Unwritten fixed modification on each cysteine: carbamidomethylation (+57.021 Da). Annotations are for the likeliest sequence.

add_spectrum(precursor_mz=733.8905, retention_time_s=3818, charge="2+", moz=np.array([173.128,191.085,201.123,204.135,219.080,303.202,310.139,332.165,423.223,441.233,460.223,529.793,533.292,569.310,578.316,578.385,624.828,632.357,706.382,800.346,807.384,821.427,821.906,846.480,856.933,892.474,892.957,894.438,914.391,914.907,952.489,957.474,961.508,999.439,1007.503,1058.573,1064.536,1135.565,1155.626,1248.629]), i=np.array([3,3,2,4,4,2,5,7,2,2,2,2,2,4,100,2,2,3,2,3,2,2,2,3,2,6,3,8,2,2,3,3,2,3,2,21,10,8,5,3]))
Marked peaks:
- 204.135: y2
- 303.202: y3
- 533.292: y5
- 632.357: y6
- 846.480: y8
- 961.508: y9
- 1058.573: y10
- 529.793: y10++
- 1155.626: y11
- 578.316: y11++
- 569.310: y11-H2O++
- 173.128: internal SL-CO
- 201.123: internal SL
- 310.139: internal PPD
- 423.223: internal LPPD
Candidate sequences:
- (pyro)-QSLPPDLTVTEVGK, probability 0.99
Mods: cyclisation to pyroglutamate on the N-terminus; Chemical formula: C65H107N15O23; Monoisotopic mass: 1465.7664 Da; Precursor mass error: +0.0 ppm; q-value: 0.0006; Protein match: Large ribosomal subunit protein eL38A (rpl3801, Q9USR7); Taxon: Schizosaccharomyces pombe; Observed mass: 1465.766 Da

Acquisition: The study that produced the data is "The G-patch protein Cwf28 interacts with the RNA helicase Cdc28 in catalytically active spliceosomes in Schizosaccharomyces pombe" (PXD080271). This one is from Schizosaccharomyces pombe. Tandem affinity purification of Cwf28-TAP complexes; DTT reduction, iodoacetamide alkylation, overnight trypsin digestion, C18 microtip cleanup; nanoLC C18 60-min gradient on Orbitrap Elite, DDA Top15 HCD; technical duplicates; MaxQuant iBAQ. Sample conditions: strain: h- cwf28-TAP::KanMX4; genotype: Cwf28 C-terminally TAP-tagged; material: tandem affinity purification eluate from cells; treatment: bait: Cwf28-TAP; medium: YE + 5S, 32 °C; extract: tandem affinity purification, tryptic digest. Enzyme used for proteolysis: trypsin. For these measurements the instrument was LTQ Orbitrap Elite and fragmentation was done by HCD.